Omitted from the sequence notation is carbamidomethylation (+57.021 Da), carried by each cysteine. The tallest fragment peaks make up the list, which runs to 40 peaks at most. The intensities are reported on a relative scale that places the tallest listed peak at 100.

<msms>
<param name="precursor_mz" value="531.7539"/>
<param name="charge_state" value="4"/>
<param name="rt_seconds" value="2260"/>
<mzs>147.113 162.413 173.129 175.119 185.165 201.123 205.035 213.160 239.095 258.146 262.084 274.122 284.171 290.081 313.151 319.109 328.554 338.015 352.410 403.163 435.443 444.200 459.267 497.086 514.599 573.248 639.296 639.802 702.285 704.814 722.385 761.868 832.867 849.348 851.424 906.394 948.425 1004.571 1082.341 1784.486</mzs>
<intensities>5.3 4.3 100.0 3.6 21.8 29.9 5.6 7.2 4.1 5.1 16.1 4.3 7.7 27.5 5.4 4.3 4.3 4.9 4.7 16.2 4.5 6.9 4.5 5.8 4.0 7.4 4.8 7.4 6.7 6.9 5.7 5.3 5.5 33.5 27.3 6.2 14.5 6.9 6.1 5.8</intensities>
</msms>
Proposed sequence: TVICEIMNSKVFEECHK [secure, 99%]
Mods: only the fixed ones; Molecular formula: C90H146N24O29S3; Theoretical neutral mass: 2122.9850 Da; Error: +0.7 ppm; Bond coverage: 10 of 16; Precursor neutral mass: 2122.986 Da; Order not fixed by the main ion series: T1-V2, I3-I6, N8-K10
Peak identities: 147.113 -> y1; 284.171 -> y2; 444.200 -> y3; 573.248 -> y4; 702.285 -> y5; 849.348 -> y6; 948.425 -> y7; 639.296 -> y10(2+); 704.814 -> y11(2+); 201.123 -> b2; 173.129 -> a2; 185.165 -> int(VI-28); 213.160 -> int(VI); 262.084 -> int(CE-28); 274.122 -> int(IC); 290.081 -> int(CE); 403.163 -> int(ICE); 639.802 -> y10(2+) M+1

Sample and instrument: The sample originates from Salmo salar. Protease: trypsin. Mass spectrometer Q Exactive, fragmentation HCD.